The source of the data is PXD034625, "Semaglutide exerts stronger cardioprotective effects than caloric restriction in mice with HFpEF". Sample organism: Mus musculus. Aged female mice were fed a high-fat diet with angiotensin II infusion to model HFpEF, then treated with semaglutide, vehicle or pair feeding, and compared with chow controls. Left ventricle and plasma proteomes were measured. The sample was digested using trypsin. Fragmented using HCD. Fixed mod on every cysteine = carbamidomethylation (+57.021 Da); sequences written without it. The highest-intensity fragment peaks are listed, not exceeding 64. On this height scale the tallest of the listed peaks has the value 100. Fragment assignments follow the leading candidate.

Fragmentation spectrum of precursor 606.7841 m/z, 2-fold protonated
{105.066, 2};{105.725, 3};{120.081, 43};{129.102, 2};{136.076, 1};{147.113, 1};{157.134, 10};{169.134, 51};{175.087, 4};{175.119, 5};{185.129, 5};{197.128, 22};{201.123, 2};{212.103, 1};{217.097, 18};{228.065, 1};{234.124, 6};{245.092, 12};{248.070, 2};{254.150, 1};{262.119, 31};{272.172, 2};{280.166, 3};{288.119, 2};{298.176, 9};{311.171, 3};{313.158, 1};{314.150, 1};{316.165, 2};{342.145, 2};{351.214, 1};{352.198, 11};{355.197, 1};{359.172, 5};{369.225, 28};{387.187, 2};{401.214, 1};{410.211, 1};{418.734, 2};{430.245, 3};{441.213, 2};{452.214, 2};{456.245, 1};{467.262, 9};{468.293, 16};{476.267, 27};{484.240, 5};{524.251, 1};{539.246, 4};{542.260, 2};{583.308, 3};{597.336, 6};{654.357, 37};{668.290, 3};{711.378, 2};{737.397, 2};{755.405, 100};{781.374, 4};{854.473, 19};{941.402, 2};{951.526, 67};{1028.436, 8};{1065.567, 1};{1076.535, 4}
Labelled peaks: y1 147.113; y3 452.214; y4 539.246; y5 668.290; y6 781.374; y7 941.402; y8 1028.436; b2 185.129; y1-18 129.102; b3-18 254.150; a2 157.134
Peptide: ALSCLESSW[Dioxidation]K
Estimated probability: 35%
Other possibilities: n/a